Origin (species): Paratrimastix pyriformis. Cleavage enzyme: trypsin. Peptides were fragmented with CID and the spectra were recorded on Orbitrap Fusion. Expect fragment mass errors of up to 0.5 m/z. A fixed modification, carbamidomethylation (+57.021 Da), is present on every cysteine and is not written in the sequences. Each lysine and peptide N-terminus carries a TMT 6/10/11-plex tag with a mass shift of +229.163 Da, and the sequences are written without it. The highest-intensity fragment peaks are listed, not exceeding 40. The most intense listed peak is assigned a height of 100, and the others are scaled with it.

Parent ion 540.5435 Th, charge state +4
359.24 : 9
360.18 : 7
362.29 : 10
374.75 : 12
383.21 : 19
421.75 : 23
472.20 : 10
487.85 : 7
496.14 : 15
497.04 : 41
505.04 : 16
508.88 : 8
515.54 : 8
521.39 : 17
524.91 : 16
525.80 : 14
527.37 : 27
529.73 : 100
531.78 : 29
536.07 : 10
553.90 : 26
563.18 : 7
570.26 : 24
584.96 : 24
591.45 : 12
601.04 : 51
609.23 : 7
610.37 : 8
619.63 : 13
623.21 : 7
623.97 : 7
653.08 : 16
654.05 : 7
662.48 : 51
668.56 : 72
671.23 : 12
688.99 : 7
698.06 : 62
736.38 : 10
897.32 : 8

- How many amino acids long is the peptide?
  Peptide length = 16 residues.

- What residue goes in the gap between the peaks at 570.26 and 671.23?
  Peak-to-peak difference 100.97; matches threonine (T), residue mass 101.05.

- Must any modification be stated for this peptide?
  No reportable modification.

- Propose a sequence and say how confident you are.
  ELHRPEDRPETPLGQR
Match confidence: high

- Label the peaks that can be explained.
  y12++ = 698.06, b15+++ = 662.48, y15+++ or b13+++ = 601.04, b10+++ = 497.04, y9++ = 527.37, b7++ = 553.90, y10++ = 584.96, y5 = 570.26, b8+++ = 421.75, b4++ = 383.21, b6++ = 496.14, y6 = 671.23, b2 = 472.20, precursor-H2O++++ = 536.07, b1 = 359.24, y8 = 897.32, b3 = 609.23, y12-H2O++ = 688.99

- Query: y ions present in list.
  y5, y6, y8, y9, y10 and y12.

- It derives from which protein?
  Hect e3 ubiquitin (PAPYR_5611, A0ABQ8UHC6), residues 127 to 142.

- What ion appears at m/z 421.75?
  The peak at m/z 421.75 is assigned to b8+++, which represents the first 8 residues (ELHRPEDR), charge 3+.

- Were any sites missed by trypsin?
  Zero missed sites.